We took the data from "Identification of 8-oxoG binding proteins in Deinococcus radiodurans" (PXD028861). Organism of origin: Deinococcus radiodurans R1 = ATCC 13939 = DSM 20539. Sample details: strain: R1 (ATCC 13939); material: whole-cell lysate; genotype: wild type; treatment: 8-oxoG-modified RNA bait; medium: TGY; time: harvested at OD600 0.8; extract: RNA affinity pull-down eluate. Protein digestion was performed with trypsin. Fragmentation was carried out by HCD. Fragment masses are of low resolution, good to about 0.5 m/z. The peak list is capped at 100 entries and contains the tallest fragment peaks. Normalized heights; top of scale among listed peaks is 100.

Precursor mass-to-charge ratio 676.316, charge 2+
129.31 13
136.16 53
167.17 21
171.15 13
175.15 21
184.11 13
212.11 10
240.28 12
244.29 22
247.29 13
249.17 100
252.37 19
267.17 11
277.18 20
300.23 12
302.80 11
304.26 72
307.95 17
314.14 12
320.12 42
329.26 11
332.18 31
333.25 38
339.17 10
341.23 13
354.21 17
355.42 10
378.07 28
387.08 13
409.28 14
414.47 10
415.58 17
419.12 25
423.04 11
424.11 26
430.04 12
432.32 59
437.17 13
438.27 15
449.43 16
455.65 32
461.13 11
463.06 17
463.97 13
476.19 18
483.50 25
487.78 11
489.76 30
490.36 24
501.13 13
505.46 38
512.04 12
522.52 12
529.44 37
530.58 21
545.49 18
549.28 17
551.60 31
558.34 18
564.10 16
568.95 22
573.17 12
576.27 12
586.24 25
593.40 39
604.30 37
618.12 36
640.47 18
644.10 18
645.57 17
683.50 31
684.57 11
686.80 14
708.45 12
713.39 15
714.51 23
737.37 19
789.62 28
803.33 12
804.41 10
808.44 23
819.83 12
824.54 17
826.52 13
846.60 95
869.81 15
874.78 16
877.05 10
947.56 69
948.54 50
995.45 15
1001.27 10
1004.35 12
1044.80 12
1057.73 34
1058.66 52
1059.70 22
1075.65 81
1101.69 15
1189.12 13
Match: YLQTGNANADER (99%)
Modified residues: none
Elemental formula: C55H86N18O22
Theoretical neutral mass: 1350.6164 Da
Intensity explained: 28%
Bond coverage: 9 of 11
Neutral mass: 1350.617 Da
Peak identities: {"175.15": "y1", "249.17": "a2", "277.18": "b2", "304.26": "y2", "419.12": "y3", "490.36": "y4", "545.49": "b5-H2O", "604.30": "y5", "789.62": "y7", "846.60": "y8", "947.56": "y9", "948.54": "y9 13C", "1075.65": "y10"}